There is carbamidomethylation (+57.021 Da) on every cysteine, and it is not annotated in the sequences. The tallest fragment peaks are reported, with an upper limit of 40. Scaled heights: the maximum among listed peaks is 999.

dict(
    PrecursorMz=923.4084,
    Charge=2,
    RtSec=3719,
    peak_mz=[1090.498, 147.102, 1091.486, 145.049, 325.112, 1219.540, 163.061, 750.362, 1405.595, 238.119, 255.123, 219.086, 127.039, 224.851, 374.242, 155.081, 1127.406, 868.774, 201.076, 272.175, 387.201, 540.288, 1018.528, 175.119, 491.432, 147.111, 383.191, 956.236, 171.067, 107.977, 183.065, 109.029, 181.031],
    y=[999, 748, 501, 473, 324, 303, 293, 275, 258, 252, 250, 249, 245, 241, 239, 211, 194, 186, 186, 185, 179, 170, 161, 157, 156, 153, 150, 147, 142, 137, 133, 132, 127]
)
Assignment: GPTGQGEEPENPAMFER (90%)
Mods: none
Molecular formula: C77H116N22O29S
Theoretical neutral mass: 1844.7999 Da
Precursor mass error: +1.3 ppm
Share of listed intensity explained: 29%
Bond coverage: 6 of 16
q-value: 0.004
Protein match: Flagellar associated protein (CHLRE_12g536600v5, A0A2K3D574)
Species: Chlamydomonas reinhardtii
Precursor neutral mass: 1844.802 Da
Interpreted peaks:
mz,ion
175.119,y(1) +R
750.362,y(6)
1090.498,y(9) +PEN
1219.540,y(10) +E
1405.595,y(12) +GE
155.081,b(2) +GP
238.119,b(3)-H2O

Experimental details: The sample was sourced from Chlamydomonas reinhardtii. Digestion enzyme: trypsin. Fragmentation by HCD; spectra measured on Q Exactive HF.